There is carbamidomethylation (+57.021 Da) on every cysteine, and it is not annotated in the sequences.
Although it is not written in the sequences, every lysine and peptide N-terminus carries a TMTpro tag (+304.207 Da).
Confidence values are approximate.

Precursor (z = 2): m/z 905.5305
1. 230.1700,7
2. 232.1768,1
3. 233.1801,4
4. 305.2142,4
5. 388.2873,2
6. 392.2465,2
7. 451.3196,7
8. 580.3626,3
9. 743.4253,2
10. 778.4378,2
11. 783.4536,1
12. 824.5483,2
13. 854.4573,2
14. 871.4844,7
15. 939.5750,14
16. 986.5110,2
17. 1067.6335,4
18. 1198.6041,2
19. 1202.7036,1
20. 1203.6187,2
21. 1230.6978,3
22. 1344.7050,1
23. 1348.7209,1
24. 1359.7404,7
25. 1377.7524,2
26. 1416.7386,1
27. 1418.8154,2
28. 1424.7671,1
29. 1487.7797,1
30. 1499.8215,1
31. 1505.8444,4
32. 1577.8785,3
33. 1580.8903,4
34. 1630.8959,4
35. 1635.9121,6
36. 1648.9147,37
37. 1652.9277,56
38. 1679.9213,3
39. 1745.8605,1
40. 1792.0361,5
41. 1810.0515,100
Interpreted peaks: y1+ 451.3196, y2+ 580.3626, y3+ 743.4253, y4+ 871.4844, y5+ 986.5110, y6+ 1418.8154, b1+ 392.2465, b2+ 824.5483, b3+ 939.5750, b4+ 1067.6335, b5+ 1230.6978, b6+ 1359.7404, y4-NH3+ 854.4573, a5+ 1202.7036, precursor+ 1810.0515, whole tag 305.2142
Putative peptide: SKDQYEK (99%)
Mods: only the fixed ones | Formula: C62[13C]21H135N13[15N]6O24 | Explained intensity: 52% | Source protein: Protein kinase C and casein kinase substrate in neurons protein 3 isoform X1 (PACSIN3, A0A9F5MX00) | Protein positions: 202-208 | Precursor neutral mass: 1809.046 Da | Order not shown by the fragments: none

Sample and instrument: Organism(s): Python bivittatus. Recorded for this sample: material: heart ventricle tissue; mixed: pooled feeding timepoints (TMT multiplex). The proteins were cleaved with trypsin. The instrument used was Q Exactive HF-X. Multiply charged fragments may be listed at their singly charged m/z, since the data were charge-deconvoluted.